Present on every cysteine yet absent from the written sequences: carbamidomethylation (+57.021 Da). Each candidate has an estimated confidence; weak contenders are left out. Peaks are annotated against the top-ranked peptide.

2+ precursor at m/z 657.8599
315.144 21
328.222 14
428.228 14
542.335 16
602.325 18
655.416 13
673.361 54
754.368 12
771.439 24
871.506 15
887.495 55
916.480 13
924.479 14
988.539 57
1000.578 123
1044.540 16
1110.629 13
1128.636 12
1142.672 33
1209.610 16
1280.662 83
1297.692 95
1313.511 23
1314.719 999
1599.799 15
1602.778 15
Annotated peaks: 315.14 is b2 | 428.23 is b3 | 602.33 is y5 | 673.36 is y6 | 887.50 is y7 | 1000.58 is y8 | 1110.63 is y9-H2O | 1128.64 is y9 | 1314.72 is prec
Putative peptide: WQLK[hydroxyisobutyryl]ANEALR
P(correct): 90%
Not ruled out: nothing close
Modified residues: hydroxyisobutyrylation on K4 | Matched intensity: 73% | Cleavages seen: 5 of 9 | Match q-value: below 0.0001 | Taxon: Mus musculus | Measured neutral mass: 1313.705 Da | Residues the ladder does not order: N6-R10

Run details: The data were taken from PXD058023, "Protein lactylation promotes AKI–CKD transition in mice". The sample under study is from Mus musculus. Recorded for this sample: material: kidney. The proteins were cleaved with trypsin. Run on timsTOF Pro. Note that fragments of known charge are reported as if singly charged.